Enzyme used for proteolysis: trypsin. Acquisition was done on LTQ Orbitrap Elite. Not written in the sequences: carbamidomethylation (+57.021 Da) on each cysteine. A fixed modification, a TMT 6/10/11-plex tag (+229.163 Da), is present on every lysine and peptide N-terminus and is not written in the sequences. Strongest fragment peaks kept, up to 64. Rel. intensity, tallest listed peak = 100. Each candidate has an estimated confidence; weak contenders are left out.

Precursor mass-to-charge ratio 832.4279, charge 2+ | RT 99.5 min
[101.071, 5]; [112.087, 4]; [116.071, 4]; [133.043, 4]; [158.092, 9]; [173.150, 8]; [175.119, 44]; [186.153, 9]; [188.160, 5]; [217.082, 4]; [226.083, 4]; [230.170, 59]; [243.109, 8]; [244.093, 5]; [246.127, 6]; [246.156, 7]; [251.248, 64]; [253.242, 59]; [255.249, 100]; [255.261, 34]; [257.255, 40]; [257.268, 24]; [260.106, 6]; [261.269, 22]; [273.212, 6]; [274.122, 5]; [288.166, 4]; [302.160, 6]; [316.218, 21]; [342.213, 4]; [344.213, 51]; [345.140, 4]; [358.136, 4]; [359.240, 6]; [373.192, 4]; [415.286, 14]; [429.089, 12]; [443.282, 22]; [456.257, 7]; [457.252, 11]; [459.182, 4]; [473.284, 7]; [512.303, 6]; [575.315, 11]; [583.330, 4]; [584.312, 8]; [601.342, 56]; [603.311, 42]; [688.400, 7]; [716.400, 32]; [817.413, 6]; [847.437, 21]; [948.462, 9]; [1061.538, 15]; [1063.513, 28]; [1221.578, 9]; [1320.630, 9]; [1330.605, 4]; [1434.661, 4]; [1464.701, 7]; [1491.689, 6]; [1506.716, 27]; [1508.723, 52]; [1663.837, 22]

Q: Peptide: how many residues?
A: Peptide length = 12 residues.

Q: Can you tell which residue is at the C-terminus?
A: Arginine [R].

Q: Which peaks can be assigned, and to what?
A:
  175.119 y1 +R
  246.156 y2 +A
  359.240 y3 +L
  473.284 y4 +N
  601.342 y5 +Q
  817.413 y7 +TD
  948.462 y8 +M
  1061.538 y9 +L
  1221.578 y10 +C
  1320.630 y11 +V
  344.213 b1 +N
  443.282 b2 +V
  603.311 b3 +C
  716.400 b4 +L
  847.437 b5 +M
  1063.513 b7 +TD
  158.092 y1-NH3
  342.213 y3-NH3
  456.257 y4-NH3
  584.312 y5-NH3
  316.218 a1
  415.286 a2
  575.315 a3
  688.400 a4
  1663.837 parent
  345.140 internal TDQ
  358.136 internal DQN
  373.192 internal VCL
  459.182 internal TDQN
  101.071 Q immonium
  112.087 R-NH3 immonium
  133.043 C(cam) immonium
  230.170 tag ion

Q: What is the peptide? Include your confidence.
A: NVCLMTDQNLAR
Match confidence: 0.99

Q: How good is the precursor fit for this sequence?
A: The theoretical value, m/z 832.4265, yields a relative error of +1.7 ppm.

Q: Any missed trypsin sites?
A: It has none.

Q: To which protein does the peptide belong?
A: Hydroxyacid-oxoacid transhydrogenase, mitochondrial (A0A3Q2EES6), residues 27 to 38.